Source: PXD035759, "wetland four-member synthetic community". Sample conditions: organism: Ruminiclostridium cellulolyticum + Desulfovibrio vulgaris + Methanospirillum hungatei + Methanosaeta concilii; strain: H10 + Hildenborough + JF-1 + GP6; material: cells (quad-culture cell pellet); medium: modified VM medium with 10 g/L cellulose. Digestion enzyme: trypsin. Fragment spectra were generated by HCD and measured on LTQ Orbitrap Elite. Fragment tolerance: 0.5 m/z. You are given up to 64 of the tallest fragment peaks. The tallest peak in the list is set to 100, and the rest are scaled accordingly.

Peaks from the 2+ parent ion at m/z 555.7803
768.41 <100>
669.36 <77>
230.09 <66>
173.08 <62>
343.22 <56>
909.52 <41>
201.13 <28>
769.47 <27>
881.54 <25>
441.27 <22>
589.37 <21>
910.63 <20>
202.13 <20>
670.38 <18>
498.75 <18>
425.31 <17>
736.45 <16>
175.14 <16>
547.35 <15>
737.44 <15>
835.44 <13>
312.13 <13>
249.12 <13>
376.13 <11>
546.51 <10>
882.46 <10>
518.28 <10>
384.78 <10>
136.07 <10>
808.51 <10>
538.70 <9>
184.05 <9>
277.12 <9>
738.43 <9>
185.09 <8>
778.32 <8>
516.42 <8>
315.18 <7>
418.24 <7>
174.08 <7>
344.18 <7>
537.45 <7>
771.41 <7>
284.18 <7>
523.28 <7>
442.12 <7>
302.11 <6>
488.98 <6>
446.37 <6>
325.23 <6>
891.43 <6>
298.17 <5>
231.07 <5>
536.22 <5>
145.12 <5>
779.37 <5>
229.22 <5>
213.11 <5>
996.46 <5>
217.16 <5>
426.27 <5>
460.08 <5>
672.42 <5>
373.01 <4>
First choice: NDIVDELHR
P(correct): 99%
Modified residues: none | Elemental formula: C46H75N15O17 | Precursor error: -0.4 ppm | Explained intensity: 51% | Backbone bonds with an ion: 7 of 8 | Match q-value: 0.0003 | Protein: Peptidase S74 domain-containing protein (Ccel_1515, B8I241) | Protein positions: 355-363 | Precursor neutral mass: 1109.546 Da | Order not fixed by the main ion series: D5-E6
Peak annotations: y1 at 175.14, b2-NH3 at 213.11, b2 at 230.09, y2 at 312.13, a3 at 315.18, b3-H2O at 325.23, b3 at 343.22, y6++ at 384.78, y3 at 425.31, y3 isotope at 426.27, y7++ at 441.27, y8++ at 498.75, y4-H2O at 536.22, y5 at 669.36, y5 isotope at 670.38, y6 at 768.41, y6 isotope at 769.47, a7 at 771.41, y7 at 881.54, y7 isotope at 882.46, y8 at 996.46